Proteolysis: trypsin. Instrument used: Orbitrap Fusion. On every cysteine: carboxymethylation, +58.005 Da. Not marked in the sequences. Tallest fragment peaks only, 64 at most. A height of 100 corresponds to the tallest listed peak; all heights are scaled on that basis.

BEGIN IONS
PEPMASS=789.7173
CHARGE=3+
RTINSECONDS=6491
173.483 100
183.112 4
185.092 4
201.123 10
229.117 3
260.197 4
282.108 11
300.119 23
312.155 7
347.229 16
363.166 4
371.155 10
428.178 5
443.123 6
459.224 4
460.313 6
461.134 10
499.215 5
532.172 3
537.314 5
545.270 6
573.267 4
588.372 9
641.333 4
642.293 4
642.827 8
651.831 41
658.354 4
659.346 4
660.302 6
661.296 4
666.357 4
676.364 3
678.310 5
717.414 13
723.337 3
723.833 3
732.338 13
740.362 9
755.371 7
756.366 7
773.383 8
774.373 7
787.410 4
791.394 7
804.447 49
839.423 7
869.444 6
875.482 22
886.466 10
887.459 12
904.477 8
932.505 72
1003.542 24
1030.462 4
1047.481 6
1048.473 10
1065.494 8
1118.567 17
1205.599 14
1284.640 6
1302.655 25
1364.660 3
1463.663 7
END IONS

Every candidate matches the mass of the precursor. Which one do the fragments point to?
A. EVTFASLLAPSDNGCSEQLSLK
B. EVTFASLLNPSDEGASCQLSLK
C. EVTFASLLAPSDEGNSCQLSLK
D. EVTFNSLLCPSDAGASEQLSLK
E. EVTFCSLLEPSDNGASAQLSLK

Answer D: EVTFNSLLCPSDAGASEQLSLK. b and y ions matched to peaks: 8 for A, 5 for B, 6 for C, 20 for D and 5 for E.

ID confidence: 0.99
Annotation:
- y2, 260.20
- y3, 347.23
- y4, 460.31
- y5, 588.37
- y6, 717.41
- y7, 804.45
- y8, 875.48
- y9, 932.51
- y10, 1003.54
- y11, 1118.57
- y12, 1205.60
- y13, 1302.66
- y13^2, 651.83
- y14, 1463.66
- y14^2, 732.34
- b2, 229.12
- b6, 678.31
- b7, 791.39
- b8, 904.48
- b9, 1065.49
- y13-H2O, 1284.64
- y13-H2O^2, 642.83
- y14-H2O^2, 723.34
- b3-H2O, 312.16
- b4-H2O, 459.22
- b5-H2O, 573.27
- b6-H2O, 660.30
- b7-H2O, 773.38
- b7-NH3, 774.37
- b8-H2O, 886.47
- b8-NH3, 887.46
- b9-H2O, 1047.48
- b9-NH3, 1048.47
- a2, 201.12
- PS internal, 185.09
- PSD-H2O internal, 282.11
- PSD internal, 300.12
- TFN internal, 363.17
- PSDA internal, 371.16
- PSDAG internal, 428.18
- CPSD internal, 461.13
- PSDAGA internal, 499.22
- y14-H2O^2 M+1, 723.83